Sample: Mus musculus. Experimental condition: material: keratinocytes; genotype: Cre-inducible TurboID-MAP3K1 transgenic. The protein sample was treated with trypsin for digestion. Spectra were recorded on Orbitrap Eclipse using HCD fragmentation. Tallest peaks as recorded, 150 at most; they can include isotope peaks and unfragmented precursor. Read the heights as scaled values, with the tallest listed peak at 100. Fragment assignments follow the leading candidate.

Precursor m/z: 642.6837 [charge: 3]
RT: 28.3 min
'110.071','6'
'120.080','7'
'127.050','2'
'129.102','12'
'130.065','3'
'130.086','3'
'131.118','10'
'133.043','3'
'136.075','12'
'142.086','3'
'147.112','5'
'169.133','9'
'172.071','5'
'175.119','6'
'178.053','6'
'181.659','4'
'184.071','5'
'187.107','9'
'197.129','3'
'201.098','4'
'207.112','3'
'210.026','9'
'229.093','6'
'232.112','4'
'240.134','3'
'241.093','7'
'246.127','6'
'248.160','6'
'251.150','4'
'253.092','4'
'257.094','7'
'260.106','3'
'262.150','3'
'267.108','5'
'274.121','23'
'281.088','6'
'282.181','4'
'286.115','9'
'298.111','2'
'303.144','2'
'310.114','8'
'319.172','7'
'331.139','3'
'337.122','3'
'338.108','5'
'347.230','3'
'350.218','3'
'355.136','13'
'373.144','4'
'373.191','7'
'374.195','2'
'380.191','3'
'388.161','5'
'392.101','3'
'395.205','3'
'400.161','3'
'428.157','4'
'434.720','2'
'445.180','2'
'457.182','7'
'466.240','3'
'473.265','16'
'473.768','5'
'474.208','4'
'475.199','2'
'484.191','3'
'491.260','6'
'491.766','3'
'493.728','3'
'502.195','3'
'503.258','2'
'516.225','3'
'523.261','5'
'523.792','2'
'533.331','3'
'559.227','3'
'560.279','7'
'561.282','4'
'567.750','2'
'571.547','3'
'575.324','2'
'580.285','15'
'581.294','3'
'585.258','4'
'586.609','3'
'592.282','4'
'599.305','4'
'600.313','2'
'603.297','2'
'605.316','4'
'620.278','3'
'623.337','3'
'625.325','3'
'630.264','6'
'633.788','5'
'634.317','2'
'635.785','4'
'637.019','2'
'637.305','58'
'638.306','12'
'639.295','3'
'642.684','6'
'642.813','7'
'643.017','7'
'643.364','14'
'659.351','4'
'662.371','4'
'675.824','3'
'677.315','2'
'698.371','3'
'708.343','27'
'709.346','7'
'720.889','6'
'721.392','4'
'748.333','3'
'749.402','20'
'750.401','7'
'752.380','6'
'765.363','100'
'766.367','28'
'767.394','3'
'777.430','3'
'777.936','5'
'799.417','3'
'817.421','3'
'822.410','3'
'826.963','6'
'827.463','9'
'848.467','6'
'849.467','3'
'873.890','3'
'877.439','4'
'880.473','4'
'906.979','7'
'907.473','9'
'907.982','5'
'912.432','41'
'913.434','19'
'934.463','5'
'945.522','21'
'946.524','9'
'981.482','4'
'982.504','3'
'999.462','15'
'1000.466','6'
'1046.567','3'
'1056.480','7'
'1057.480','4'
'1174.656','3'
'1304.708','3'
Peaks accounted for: y1 +K (147.112), y2 +T (248.160), y3 +V (347.230), y4 +K[+58.0055] (533.331), y5 +E (662.371), y6 +S (749.402), y7 +V (848.467), y8 +P (945.522), y8++ (473.265), y9 +T (1046.567), y9++ (523.792), y10 +K (1174.656), y12++ +HE (720.889), y13++ +L (777.430), y14++ +V (826.963), y15++ +C[+57.0215] (906.979), b2 +LC[+57.0215] (274.121), b3 +V (373.191), b5 +LH (623.337), b6 +E (752.380), b7 +K (880.473), b8++ +T (491.260), y1-H2O (129.102), y1-NH3 (130.086), b5-H2O (605.316), a2 (246.127), prec+++ (642.684), int VLH (350.218), int LHE (380.191), int HEK (395.205), int PVSEK[+58.0055] (599.305), int PVSEK[+58.0055]V (698.371), H immonium (110.071), C(cam) immonium (133.043), b3 isotope (374.195), y8++ isotope (473.768), b8++ isotope (491.766), int PVSEK[+58.0055] isotope (600.313), prec+++ isotope (643.017), y12++ isotope (721.392), y6 isotope (750.401), y13++ isotope (777.936), y14++ isotope (827.463), y7 isotope (849.467), y15++ isotope (907.473), y15++ 2nd isotope (907.982), y8 isotope (946.524)
Interpretation: LC[+57.0215]VLHEKTPVSEK[+58.0055]VTK - moderate